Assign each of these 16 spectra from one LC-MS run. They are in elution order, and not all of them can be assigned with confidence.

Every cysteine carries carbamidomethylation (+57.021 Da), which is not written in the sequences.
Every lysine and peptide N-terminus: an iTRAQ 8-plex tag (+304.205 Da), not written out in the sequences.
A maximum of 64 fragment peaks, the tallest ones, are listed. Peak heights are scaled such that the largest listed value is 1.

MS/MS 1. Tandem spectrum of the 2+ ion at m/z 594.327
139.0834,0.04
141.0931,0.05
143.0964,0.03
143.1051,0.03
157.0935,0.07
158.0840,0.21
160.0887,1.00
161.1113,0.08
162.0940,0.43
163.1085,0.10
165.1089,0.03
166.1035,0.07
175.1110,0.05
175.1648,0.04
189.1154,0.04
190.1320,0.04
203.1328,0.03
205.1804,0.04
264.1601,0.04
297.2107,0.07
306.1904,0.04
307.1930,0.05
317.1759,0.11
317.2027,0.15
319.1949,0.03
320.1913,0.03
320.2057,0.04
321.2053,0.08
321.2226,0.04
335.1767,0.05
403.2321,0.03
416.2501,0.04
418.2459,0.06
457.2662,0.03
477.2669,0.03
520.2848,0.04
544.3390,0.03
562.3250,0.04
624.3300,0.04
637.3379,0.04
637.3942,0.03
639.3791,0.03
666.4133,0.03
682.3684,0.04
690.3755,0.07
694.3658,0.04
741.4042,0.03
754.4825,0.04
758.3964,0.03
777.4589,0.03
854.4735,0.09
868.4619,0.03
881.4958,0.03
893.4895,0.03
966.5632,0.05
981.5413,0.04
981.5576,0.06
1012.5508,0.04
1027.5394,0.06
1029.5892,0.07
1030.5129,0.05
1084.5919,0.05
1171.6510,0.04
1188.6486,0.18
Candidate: not identified

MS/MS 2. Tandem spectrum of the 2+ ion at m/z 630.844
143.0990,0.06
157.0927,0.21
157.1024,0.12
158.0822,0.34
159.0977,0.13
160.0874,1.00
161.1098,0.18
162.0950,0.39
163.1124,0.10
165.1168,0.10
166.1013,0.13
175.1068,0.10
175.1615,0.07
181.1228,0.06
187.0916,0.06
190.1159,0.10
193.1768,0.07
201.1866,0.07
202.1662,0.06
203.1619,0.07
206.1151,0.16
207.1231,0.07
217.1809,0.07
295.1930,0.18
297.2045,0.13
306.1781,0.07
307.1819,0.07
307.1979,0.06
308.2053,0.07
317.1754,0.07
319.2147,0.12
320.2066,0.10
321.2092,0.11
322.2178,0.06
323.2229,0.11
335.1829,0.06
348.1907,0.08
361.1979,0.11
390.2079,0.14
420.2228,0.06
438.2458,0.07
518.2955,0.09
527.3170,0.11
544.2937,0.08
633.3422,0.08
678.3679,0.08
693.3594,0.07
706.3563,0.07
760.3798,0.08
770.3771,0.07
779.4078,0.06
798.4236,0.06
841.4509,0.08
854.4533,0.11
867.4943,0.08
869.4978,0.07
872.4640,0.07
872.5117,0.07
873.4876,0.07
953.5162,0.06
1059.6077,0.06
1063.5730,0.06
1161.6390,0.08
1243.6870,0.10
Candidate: no confident match

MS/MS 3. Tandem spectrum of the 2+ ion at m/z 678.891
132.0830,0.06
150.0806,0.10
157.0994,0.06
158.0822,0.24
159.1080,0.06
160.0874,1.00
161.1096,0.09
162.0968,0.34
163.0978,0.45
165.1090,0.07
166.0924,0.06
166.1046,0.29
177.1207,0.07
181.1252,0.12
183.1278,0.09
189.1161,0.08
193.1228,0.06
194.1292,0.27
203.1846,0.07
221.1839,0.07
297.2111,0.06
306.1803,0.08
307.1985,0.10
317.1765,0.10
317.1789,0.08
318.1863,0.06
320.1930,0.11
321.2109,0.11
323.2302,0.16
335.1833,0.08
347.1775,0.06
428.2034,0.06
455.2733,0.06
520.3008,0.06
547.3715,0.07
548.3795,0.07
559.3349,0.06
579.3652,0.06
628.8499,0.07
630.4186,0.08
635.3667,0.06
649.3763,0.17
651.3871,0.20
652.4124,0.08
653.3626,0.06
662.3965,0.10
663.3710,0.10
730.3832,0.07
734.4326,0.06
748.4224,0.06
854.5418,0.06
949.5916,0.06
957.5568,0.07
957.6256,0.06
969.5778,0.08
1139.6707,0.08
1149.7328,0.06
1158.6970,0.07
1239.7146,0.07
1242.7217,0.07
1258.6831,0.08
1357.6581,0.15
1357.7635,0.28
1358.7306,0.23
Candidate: not identified

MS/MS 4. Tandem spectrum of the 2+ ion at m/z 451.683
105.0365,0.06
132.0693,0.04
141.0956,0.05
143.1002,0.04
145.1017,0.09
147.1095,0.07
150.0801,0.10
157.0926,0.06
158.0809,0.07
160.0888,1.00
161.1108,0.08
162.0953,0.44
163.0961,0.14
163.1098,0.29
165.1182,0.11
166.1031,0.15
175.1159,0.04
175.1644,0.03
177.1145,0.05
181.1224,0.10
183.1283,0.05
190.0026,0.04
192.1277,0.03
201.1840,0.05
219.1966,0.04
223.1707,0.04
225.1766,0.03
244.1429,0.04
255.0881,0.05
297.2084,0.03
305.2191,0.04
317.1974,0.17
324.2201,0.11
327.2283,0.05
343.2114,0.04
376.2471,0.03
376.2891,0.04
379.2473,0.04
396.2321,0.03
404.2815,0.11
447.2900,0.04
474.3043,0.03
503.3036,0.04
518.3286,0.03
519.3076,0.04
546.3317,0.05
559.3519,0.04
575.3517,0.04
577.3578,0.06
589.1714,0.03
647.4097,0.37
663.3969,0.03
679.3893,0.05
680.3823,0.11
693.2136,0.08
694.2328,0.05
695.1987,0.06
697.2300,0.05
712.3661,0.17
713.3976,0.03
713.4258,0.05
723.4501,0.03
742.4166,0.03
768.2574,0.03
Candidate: no peptide assigned

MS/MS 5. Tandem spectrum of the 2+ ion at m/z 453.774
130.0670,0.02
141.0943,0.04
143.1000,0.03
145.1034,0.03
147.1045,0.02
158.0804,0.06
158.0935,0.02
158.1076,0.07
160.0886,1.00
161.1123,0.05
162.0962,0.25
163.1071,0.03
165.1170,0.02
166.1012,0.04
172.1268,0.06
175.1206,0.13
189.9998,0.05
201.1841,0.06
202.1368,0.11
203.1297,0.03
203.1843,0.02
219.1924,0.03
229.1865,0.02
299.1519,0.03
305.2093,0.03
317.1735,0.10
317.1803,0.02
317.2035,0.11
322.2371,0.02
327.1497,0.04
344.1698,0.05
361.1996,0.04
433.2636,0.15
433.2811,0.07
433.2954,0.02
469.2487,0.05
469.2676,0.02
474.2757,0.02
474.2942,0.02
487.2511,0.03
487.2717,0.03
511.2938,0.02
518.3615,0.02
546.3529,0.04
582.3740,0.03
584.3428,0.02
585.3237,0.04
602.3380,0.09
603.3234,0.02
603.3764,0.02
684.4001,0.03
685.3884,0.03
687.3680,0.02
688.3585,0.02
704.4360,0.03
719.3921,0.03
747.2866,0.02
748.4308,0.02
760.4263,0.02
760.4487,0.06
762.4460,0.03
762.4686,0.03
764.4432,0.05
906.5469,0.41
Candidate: no reliable match

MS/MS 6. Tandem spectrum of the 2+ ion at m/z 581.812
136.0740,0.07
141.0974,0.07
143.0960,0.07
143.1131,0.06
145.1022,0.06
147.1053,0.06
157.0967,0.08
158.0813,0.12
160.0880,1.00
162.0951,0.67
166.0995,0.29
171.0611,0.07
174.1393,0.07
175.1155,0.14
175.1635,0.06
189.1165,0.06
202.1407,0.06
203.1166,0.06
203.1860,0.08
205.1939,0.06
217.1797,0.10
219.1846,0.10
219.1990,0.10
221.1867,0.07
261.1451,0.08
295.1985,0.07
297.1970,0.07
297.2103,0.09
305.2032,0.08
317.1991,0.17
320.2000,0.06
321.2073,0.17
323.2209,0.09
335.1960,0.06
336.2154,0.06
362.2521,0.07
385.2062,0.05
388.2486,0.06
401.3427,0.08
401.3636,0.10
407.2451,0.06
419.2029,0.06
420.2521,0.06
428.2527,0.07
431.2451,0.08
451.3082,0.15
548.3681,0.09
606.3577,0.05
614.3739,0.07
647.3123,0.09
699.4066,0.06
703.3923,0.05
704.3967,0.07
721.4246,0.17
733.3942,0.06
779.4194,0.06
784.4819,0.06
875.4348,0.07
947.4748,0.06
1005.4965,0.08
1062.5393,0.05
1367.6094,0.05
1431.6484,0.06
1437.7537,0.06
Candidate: unknown

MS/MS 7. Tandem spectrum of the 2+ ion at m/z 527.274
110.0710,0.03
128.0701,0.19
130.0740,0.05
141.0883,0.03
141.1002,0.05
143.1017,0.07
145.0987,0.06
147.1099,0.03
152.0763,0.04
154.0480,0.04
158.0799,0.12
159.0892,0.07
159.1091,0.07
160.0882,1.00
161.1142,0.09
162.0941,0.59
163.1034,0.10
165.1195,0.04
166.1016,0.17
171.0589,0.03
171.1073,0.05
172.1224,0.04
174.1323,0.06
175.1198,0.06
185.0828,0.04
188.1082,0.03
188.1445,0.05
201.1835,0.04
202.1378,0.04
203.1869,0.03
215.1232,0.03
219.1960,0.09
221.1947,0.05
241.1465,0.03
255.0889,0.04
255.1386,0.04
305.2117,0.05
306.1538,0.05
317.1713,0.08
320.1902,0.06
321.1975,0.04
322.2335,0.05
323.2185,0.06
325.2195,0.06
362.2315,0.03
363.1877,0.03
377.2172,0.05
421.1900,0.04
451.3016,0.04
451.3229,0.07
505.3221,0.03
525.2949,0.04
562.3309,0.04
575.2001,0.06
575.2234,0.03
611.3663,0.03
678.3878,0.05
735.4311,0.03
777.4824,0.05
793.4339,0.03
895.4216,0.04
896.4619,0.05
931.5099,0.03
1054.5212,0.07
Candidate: unidentified

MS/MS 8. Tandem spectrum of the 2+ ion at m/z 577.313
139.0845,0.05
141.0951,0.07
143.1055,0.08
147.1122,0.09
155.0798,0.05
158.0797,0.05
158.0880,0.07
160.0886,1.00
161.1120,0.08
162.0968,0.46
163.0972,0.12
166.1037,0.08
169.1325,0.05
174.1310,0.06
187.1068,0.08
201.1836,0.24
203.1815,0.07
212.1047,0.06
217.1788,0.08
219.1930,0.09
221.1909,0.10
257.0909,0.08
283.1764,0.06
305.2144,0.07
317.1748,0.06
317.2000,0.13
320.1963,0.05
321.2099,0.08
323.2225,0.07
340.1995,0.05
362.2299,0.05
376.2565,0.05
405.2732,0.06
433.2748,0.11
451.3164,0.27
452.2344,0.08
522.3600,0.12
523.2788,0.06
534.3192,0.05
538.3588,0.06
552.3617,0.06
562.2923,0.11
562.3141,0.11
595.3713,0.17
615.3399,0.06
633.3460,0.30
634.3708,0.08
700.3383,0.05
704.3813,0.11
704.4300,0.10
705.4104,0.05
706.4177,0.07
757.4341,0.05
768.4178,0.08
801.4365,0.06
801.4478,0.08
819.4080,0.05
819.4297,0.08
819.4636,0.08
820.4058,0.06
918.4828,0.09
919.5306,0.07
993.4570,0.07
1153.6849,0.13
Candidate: not identified

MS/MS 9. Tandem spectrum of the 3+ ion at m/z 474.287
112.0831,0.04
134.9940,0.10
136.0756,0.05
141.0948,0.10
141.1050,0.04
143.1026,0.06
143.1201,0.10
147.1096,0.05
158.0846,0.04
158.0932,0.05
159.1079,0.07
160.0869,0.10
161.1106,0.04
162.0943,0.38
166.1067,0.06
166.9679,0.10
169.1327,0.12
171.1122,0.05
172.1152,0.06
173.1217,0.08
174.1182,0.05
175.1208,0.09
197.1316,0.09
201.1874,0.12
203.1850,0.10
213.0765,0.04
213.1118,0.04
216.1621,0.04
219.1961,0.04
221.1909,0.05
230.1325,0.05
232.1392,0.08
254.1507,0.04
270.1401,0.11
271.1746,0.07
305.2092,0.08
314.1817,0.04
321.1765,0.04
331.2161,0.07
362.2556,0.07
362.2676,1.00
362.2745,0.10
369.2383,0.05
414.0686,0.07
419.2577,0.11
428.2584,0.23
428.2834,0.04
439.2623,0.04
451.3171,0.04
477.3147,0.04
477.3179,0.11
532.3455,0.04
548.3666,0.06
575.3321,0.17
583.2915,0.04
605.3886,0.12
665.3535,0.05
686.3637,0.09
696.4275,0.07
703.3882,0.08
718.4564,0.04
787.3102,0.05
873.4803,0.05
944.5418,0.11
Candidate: none found

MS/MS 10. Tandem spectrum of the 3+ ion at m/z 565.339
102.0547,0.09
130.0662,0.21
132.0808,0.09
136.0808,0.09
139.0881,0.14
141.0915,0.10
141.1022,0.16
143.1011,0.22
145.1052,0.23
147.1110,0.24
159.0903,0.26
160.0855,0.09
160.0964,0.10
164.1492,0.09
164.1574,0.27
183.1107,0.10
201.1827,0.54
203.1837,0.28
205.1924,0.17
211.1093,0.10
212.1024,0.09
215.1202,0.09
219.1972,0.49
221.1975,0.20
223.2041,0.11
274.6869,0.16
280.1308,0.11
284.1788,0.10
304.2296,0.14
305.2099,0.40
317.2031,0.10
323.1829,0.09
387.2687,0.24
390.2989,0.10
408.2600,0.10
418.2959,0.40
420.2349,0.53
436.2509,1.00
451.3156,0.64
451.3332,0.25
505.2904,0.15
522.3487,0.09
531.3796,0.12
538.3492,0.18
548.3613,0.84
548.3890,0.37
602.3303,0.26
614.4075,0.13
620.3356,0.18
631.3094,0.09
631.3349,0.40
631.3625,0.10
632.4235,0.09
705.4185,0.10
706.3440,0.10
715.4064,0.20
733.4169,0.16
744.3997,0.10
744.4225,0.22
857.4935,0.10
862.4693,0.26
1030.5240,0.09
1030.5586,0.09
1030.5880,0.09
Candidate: DPNLLLSVSK
Probability: 55%
Next best: none found
Fragment annotation:
451.3156: y1
538.3492: y2
420.2349: b1
631.3349: b3
744.4225: b4
857.4935: b5
305.2099: whole tag

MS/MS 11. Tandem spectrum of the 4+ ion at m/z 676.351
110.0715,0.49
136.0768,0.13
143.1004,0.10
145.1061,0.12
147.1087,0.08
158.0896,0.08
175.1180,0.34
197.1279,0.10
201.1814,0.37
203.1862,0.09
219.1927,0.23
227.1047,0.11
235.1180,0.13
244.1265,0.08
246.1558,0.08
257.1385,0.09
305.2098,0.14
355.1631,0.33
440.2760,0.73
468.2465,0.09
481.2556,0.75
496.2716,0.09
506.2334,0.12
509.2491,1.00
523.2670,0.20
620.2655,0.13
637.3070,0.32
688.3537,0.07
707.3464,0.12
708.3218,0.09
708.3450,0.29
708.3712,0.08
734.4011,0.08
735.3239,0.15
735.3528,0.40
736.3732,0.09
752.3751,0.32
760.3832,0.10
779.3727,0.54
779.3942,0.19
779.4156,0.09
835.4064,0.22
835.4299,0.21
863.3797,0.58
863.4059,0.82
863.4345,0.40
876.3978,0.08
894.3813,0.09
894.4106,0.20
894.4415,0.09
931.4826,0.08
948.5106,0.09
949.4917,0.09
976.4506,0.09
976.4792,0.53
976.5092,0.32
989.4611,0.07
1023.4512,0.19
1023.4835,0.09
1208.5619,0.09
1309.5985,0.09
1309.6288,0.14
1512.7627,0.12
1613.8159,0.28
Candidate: no peptide assigned

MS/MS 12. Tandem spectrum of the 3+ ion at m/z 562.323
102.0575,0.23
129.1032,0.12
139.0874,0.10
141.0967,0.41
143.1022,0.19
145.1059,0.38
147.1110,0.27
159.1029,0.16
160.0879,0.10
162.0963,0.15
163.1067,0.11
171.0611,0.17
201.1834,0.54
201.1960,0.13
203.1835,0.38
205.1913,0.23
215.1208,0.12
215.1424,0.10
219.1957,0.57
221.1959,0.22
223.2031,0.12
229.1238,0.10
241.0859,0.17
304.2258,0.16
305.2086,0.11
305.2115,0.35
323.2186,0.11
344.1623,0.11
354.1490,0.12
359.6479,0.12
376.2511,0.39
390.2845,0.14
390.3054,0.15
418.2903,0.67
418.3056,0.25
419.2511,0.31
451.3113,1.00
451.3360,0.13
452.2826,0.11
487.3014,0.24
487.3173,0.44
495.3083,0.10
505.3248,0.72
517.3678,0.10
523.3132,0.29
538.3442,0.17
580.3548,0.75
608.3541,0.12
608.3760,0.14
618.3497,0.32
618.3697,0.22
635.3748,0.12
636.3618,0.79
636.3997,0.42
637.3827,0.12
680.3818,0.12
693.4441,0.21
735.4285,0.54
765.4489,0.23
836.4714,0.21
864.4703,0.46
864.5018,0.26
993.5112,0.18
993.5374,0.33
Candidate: IRCEELEK
Probability: 35%
Next best: none found
Fragment annotation:
451.3113: y1
580.3548: y2
693.4441: y3
418.2903: b1
390.3054: a1
305.2115: whole tag

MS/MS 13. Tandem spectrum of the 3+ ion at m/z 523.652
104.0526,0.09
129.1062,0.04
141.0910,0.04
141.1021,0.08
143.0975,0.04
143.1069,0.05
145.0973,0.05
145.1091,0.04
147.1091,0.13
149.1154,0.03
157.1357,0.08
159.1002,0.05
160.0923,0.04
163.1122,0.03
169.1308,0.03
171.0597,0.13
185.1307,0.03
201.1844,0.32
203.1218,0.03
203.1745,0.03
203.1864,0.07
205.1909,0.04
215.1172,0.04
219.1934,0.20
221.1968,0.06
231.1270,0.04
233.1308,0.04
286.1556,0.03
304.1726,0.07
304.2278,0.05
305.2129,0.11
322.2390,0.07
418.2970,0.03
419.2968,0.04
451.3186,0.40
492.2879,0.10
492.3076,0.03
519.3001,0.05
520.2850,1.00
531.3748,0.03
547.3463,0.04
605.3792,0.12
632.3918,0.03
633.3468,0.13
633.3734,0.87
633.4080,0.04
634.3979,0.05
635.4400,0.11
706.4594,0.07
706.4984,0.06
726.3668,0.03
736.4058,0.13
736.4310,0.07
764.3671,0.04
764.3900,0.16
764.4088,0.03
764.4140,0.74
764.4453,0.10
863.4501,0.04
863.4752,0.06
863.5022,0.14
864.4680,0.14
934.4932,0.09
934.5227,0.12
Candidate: none found

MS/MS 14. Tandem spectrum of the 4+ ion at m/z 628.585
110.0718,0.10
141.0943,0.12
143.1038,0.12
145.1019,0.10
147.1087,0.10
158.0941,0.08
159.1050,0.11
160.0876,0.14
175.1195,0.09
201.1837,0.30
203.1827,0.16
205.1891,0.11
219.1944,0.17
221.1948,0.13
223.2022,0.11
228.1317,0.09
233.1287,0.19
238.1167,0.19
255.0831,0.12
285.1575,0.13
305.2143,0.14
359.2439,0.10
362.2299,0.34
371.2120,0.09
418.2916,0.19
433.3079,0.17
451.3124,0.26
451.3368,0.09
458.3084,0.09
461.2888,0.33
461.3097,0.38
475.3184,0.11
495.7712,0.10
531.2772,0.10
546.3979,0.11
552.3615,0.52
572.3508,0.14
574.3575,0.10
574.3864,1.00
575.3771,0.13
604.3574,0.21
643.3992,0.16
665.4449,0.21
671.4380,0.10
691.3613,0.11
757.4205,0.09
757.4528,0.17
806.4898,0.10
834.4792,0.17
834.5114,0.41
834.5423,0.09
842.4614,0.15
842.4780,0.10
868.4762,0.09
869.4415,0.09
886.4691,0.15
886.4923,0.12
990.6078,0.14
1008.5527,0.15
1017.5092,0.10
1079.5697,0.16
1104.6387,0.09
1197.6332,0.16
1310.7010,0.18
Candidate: no confident match

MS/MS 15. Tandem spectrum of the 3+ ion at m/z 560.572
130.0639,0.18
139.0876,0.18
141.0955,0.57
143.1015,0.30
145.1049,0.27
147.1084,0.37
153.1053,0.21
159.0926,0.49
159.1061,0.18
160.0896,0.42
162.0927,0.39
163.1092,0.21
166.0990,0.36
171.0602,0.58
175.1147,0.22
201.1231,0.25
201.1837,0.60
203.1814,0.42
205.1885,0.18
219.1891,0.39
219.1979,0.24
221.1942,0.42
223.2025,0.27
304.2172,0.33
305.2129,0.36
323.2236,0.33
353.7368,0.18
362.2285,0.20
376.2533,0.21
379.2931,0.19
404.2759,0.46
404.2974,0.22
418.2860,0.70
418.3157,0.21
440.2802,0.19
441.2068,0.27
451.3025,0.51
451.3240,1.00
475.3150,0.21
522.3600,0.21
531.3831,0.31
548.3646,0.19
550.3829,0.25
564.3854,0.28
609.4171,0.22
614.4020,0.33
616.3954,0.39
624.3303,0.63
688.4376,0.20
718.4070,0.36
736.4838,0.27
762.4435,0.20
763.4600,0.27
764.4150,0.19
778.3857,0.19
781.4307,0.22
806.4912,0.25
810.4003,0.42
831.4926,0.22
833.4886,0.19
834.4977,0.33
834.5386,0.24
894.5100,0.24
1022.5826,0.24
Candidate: no peptide assigned

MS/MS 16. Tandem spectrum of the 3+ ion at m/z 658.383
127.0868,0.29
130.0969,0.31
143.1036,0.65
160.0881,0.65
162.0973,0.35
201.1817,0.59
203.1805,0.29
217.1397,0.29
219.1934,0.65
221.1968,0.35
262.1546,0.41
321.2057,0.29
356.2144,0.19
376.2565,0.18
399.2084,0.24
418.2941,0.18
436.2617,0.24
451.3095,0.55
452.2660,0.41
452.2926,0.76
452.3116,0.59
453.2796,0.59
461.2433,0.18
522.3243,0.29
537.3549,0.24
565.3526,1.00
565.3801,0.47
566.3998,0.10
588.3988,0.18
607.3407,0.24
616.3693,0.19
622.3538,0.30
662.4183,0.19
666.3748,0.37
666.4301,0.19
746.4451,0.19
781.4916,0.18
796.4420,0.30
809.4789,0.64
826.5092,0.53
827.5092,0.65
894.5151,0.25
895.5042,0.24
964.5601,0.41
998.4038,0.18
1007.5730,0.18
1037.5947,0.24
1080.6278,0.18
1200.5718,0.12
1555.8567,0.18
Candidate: no confident match

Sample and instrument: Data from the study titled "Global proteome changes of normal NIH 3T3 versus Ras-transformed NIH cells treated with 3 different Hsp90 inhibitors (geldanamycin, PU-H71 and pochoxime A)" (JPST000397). Biological source: Mus musculus. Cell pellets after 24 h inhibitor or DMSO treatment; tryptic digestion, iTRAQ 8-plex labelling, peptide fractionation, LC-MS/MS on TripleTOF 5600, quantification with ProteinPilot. Sample details: material: cultured fibroblast cells; time: 24 h treatment; medium: DMEM with 10% fetal bovine serum; mixed in run: normal NIH-3T3 and Ras-transformed NIH-3T3 cells treated with vehicle (DMSO), geldanamycin, PU-H71 or pochoxime A. enzyme=trypsin. Source instrument: TripleTOF 5600.